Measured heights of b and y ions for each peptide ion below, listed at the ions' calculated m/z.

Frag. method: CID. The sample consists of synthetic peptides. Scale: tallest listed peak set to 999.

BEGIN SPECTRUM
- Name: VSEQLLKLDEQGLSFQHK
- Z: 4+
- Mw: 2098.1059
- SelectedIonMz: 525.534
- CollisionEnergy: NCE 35
mz         INTENSITY  Annotation
187.104    50         y(4)^3
187.108    50         b(2)
216.115    1          y(5)^3
284.172    12         y(2)
316.150    8          b(3)
323.669    23         y(5)^2
358.517    8          y(9)^3
380.211    23         y(6)^2
396.860    8          y(10)^3
399.740    15         b(7)^2
408.722    26         y(7)^2
412.230    17         y(3)
434.554    16         y(11)^3
444.209    13         b(4)
472.751    28         y(8)^2
513.795    58         b(9)^2
514.947    58         y(13)^3
537.272    33         y(9)^2
552.642    15         y(14)^3
557.293    25         b(5)
559.299    28         y(4)
578.316    9          b(10)^2
594.786    75         y(10)^2
595.328    75         y(15)^3
638.342    999        y(16)^3
642.346    14         b(11)^2
646.331    119        y(5)
651.328    92         y(11)^2
651.674    92         b(17)^3
670.377    327        b(6)
670.856    327        b(12)^2
715.375    26         y(12)^2
727.398    8          b(13)^2
759.415    8          y(6)
771.917    15         y(13)^2
798.472    9          b(7)
816.436    24         y(7)
828.459    27         y(14)^2
911.556    7          b(8)
1000.526   1          y(17)^2
1026.583   4          b(9)
1155.626   3          b(10)
END SPECTRUM

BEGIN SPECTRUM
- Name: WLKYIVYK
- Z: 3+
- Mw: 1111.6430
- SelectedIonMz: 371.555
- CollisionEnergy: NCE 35
mz         INTENSITY  Annotation
147.113    49         y(1)
155.592    2          y(2)^2
205.126    185        y(3)^2
214.636    4          b(3)^2
261.668    89         y(4)^2
296.168    17         b(4)^2
300.171    50         b(2)
310.176    462        y(2)
343.200    130        y(5)^2
352.710    154        b(5)^2
402.244    73         b(6)^2
407.247    233        y(6)^2
409.245    999        y(3)
428.266    23         b(3)
463.789    876        y(7)^2
522.329    79         y(4)
591.329    65         b(4)
685.392    145        y(5)
704.413    70         b(5)
803.481    11         b(6)
813.487    3          y(6)
END SPECTRUM

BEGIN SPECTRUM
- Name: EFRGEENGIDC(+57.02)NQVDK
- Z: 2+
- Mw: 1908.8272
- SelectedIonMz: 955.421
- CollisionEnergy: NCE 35
mz         INTENSITY  Annotation
277.118    3          b(2)
361.208    58         y(3)
433.219    54         b(3)
460.199    7          b(8)^2
489.267    46         y(4)
490.241    33         b(4)
496.229    3          y(8)^2
574.254    5          b(10)^2
603.310    73         y(5)
619.283    135        b(5)
646.283    5          y(11)^2
711.291    46         b(12)^2
739.315    9          y(13)^2
748.326    262        b(6)
763.340    817        y(6)
775.320    98         b(13)^2
817.365    117        y(14)^2
824.855    36         b(14)^2
862.369    155        b(7)
878.367    263        y(7)
882.368    181        b(15)^2
890.900    999        y(15)^2
919.390    133        b(8)
991.451    24         y(8)
1032.474   329        b(9)
1048.473   82         y(9)
1147.501   860        b(10)
1162.516   217        y(10)
1291.558   101        y(11)
1307.532   104        b(11)
1420.601   12         y(12)
1421.575   104        b(12)
1477.622   96         y(13)
1549.634   90         b(13)
1648.702   189        b(14)
1763.729   160        b(15)
END SPECTRUM

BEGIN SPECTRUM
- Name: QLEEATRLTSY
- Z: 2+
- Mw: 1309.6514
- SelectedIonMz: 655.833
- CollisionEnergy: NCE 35
mz         INTENSITY  Annotation
182.081    1          y(1)
242.150    151        b(2)
269.113    999        y(2)
320.177    3          y(5)^2
370.161    333        y(3)
371.193    170        b(3)
406.219    32         y(7)^2
414.714    56         b(7)^2
470.740    426        y(8)^2
471.256    426        b(8)^2
483.245    545        y(4)
500.235    166        b(4)
521.780    943        b(9)^2
535.262    71         y(9)^2
565.296    943        b(10)^2
571.272    106        b(5)
591.804    62         y(10)^2
639.346    642        y(5)
672.320    67         b(6)
740.394    699        y(6)
811.431    945        y(7)
828.421    458        b(7)
940.473    507        y(8)
941.505    774        b(8)
1042.553   915        b(9)
1069.516   571        y(9)
1129.585   103        b(10)
1182.600   25         y(10)
END SPECTRUM

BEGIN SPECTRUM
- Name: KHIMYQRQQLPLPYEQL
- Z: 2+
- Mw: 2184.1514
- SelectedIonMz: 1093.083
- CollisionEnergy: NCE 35
mz         INTENSITY  Annotation
379.245    22         b(3)
389.203    14         y(3)
510.286    22         b(4)
543.287    12         b(8)^2
552.266    11         y(4)
607.317    8          b(9)^2
649.319    820        y(5)
663.859    19         b(10)^2
673.349    43         b(5)
712.385    25         b(11)^2
762.403    42         y(6)
768.927    46         b(12)^2
801.408    48         b(6)
817.453    50         b(13)^2
838.444    7          y(13)^2
859.456    585        y(7)
898.985    254        b(14)^2
903.964    4          y(14)^2
957.509    94         b(7)
960.506    4          y(15)^2
963.506    510        b(15)^2
972.540    228        y(8)
1027.536   500        b(16)^2
1029.036   359        y(16)^2
1085.567   60         b(8)
1100.599   5          y(9)
1213.626   231        b(9)
1228.657   23         y(10)
1326.710   999        b(10)
1384.758   97         y(11)
1423.763   35         b(11)
1512.817   52         y(12)
1536.847   825        b(12)
1633.900   2          b(13)
1675.880   72         y(13)
1796.963   7          b(14)
1806.921   92         y(14)
1920.005   57         y(15)
1926.005   6          b(15)
END SPECTRUM

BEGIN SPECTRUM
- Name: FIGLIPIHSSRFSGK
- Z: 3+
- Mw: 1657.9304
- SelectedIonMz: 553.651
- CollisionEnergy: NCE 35
mz         INTENSITY  Annotation
204.134    1          y(2)
261.160    113        b(2)
291.166    1          y(3)
297.672    1          y(5)^2
318.181    21         b(3)
341.188    3          y(6)^2
431.265    34         b(4)
438.235    3          y(4)
446.276    2          b(8)^2
453.233    13         y(8)^2
509.775    7          y(9)^2
533.308    5          b(10)^2
544.349    53         b(5)
558.301    16         y(10)^2
594.336    3          y(5)
611.359    4          b(11)^2
614.844    125        y(11)^2
641.402    2          b(6)
681.368    15         y(6)
699.896    999        y(13)^2
728.409    73         b(13)^2
754.486    1          b(7)
756.438    50         y(14)^2
756.920    50         b(14)^2
768.400    10         y(7)
891.545    1          b(8)
905.459    5          y(8)
978.577    2          b(9)
1018.543   1          y(9)
1065.609   1          b(10)
1115.596   2          y(10)
END SPECTRUM

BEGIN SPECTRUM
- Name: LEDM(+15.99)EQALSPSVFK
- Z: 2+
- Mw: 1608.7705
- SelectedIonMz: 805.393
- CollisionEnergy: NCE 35
mz         INTENSITY  Annotation
243.134    6          b(2)
294.181    66         y(2)
358.161    13         b(3)
389.229    1          y(7)^2
393.250    23         y(3)
480.282    17         y(4)
505.196    34         b(4)
553.298    5          y(10)^2
577.334    596        y(5)
626.816    24         y(11)^2
634.239    63         b(5)
664.366    999        y(6)
684.329    114        y(12)^2
748.851    18         y(13)^2
762.297    88         b(6)
777.451    279        y(7)
833.335    131        b(7)
848.488    254        y(8)
946.419    392        b(8)
976.546    134        y(9)
1033.451   202        b(9)
1105.589   104        y(10)
1130.503   6          b(10)
1217.535   13         b(11)
1252.624   31         y(11)
1316.604   84         b(12)
1367.651   71         y(12)
1463.672   33         b(13)
1496.694   1          y(13)
END SPECTRUM

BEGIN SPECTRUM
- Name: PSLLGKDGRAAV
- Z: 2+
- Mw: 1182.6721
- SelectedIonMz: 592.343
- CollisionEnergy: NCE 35
mz         INTENSITY  Annotation
185.092    39         b(2)
189.123    3          y(2)
260.160    5          y(3)
298.176    277        b(3)
356.205    14         b(7)^2
358.706    6          y(7)^2
387.217    51         y(8)^2
411.260    130        b(4)
416.262    16         y(4)
443.759    87         y(9)^2
462.767    92         b(9)^2
468.282    31         b(5)
473.283    672        y(5)
498.285    96         b(10)^2
500.301    268        y(10)^2
533.804    481        b(11)^2
543.817    332        y(11)^2
588.310    23         y(6)
596.377    20         b(6)
711.404    171        b(7)
716.405    184        y(7)
768.425    7          b(8)
773.426    999        y(8)
886.510    339        y(9)
924.526    8          b(9)
995.563    2          b(10)
999.595    63         y(10)
1066.600   4          b(11)
1086.627   29         y(11)
END SPECTRUM

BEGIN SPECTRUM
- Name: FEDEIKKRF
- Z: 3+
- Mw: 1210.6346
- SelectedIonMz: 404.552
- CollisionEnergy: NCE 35
mz         INTENSITY  Annotation
166.086    12         y(1)
225.645    5          y(3)^2
277.118    105        b(2)
289.692    15         y(4)^2
322.187    14         y(2)
346.234    217        y(5)^2
381.687    8          b(6)^2
410.756    35         y(6)^2
445.735    1          b(7)^2
450.282    55         y(3)
468.269    999        y(7)^2
521.188    31         b(4)
523.785    140        b(8)^2
532.790    572        y(8)^2
578.377    13         y(4)
634.272    2          b(5)
691.461    4          y(5)
820.504    1          y(6)
END SPECTRUM

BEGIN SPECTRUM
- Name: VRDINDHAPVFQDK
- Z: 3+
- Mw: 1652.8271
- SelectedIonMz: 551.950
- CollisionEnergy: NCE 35
mz         INTENSITY  Annotation
186.106    2          b(3)^2
195.603    2          y(3)^2
242.648    4          b(4)^2
256.177    7          b(2)
262.140    19         y(2)
269.137    1          y(4)^2
299.669    5          b(5)^2
357.182    6          b(6)^2
367.198    101        y(6)^2
371.204    39         b(3)
390.198    26         y(3)
402.716    39         y(7)^2
425.712    756        b(7)^2
461.230    577        b(8)^2
471.246    87         y(8)^2
484.288    13         b(4)
509.757    34         b(9)^2
528.759    18         y(9)^2
537.267    89         y(4)
559.291    31         b(10)^2
585.781    4          y(10)^2
598.331    23         b(5)
632.825    43         b(11)^2
636.335    29         y(5)
642.323    70         y(11)^2
696.855    35         b(12)^2
699.836    21         y(12)^2
713.358    240        b(6)
733.388    999        y(6)
754.368    152        b(13)^2
777.887    3          y(13)^2
804.425    166        y(7)
850.417    40         b(7)
921.454    78         b(8)
941.484    3          y(8)
1056.511   2          y(9)
1117.575   2          b(10)
1170.554   1          y(10)
1264.643   2          b(11)
1392.702   1          b(12)
END SPECTRUM

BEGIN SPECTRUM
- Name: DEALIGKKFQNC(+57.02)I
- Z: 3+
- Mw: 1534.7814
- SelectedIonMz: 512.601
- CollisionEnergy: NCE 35
mz         INTENSITY  Annotation
245.077    165        b(2)
292.133    9          y(2)
316.114    83         b(3)
364.203    49         b(7)^2
405.202    8          y(6)^2
406.175    23         y(3)
428.250    14         b(8)^2
429.198    67         b(4)
469.250    143        y(7)^2
497.761    347        y(8)^2
501.785    136        b(9)^2
534.234    9          y(4)
542.282    30         b(5)
554.303    128        y(9)^2
565.814    48         b(10)^2
599.304    13         b(6)
610.845    259        y(10)^2
622.835    44         b(11)^2
646.363    999        y(11)^2
681.302    11         y(5)
702.851    365        b(12)^2
710.884    16         y(12)^2
727.398    7          b(7)
809.397    2          y(6)
855.493    2          b(8)
937.492    1          y(7)
994.514    2          y(8)
1107.598   1          y(9)
END SPECTRUM